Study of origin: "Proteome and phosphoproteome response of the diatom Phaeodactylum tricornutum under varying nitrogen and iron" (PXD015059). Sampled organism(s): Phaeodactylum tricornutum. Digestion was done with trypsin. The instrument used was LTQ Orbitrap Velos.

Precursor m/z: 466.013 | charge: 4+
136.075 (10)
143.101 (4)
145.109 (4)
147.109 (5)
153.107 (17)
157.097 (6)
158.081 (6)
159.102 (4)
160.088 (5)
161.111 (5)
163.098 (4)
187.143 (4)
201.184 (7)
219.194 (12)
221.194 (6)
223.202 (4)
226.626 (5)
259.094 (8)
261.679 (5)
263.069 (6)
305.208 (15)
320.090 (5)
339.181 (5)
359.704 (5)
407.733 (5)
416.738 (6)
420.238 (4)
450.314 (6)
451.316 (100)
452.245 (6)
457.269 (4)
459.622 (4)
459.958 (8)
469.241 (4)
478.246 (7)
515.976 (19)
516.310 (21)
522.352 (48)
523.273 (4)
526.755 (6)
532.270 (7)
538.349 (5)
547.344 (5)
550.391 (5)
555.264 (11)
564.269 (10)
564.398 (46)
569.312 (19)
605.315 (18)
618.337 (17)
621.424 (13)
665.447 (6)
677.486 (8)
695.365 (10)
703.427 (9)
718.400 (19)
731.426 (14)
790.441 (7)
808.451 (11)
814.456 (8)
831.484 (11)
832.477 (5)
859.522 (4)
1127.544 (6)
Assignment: [+304.2054]-M[+15.9949]ATAIM[+15.9949]DGLVAK[+304.2054]
Assignment confidence: secure, 99%
Modified residues: an iTRAQ 8-plex tag on the N-terminus, oxidation on M1, oxidation on M6 and an iTRAQ 8-plex tag on K12 | Intensity explained: 31% | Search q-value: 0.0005
What each peak is: 451.32 -> y(1); 522.35 -> y(2); 621.42 -> y(3); 808.45 -> b(5); 695.37 -> b(4); 790.44 -> b(5)-H2O; 1127.54 -> b(8); 452.25 -> b(1); 320.09 -> int M[+15.9949]DG; 261.68 -> y(2)++